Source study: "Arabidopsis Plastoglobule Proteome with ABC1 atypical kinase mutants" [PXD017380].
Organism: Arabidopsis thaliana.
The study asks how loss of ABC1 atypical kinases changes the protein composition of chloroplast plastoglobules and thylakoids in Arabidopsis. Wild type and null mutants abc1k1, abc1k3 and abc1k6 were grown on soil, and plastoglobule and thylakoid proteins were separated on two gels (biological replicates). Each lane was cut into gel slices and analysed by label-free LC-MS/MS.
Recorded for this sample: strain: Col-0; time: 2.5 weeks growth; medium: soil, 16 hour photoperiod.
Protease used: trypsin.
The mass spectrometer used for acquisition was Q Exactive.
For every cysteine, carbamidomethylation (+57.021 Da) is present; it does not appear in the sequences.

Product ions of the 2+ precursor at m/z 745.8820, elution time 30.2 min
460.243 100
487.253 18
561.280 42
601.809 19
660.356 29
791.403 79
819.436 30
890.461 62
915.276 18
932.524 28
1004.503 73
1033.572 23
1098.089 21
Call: ATSNLNVMVTPTDK
ID confidence: highly likely, 90%
Modified residues: none; Formula: C62H107N17O23S; Precursor mass error: +3.2 ppm; Intensity explained: 74%; Cleavages seen: 6 of 13; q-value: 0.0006; Species: Arabidopsis thaliana; Cleavage: one end was not made by the enzyme; Order taken from the database: A1-L5, P11-K14
Assigned peaks: y4 at 460.24 | y5 at 561.28 | y6 at 660.36 | y7 at 791.40 | y8 at 890.46 | y9 at 1004.50 | b5 at 487.25